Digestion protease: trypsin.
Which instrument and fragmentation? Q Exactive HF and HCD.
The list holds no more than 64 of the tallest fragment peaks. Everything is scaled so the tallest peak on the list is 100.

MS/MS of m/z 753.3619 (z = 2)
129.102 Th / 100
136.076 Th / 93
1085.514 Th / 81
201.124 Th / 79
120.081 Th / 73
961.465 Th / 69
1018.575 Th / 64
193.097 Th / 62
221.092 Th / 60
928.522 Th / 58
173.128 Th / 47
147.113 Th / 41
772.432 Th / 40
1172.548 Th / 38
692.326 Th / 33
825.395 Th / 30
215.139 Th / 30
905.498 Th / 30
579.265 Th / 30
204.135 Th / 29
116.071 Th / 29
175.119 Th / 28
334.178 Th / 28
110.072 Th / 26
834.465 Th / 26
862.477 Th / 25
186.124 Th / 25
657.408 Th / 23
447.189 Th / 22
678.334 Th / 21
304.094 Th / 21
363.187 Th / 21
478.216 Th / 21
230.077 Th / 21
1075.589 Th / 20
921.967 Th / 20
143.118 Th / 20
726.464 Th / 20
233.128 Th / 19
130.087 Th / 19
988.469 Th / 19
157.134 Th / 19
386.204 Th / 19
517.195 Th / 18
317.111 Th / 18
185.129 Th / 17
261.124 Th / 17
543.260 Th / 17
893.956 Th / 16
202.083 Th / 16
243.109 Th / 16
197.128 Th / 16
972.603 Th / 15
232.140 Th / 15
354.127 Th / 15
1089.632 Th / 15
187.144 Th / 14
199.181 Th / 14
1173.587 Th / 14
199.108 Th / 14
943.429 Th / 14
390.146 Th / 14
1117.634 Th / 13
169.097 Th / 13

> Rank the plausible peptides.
{"GYLSPYFVTDSEK": "high, 99%"}

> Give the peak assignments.
120.081 [immonium F], 129.102 [y1-H2O], 130.087 [y1-NH3], 136.076 [immonium Y], 147.113 [y1], 193.097 [a2], 221.092 [b2], 334.178 [b3], 363.187 [y3], 478.216 [y4], 543.260 [y9²⁺], 579.265 [y5], 678.334 [y6], 825.395 [y7], 988.469 [y8], 1085.514 [y9], 1172.548 [y10]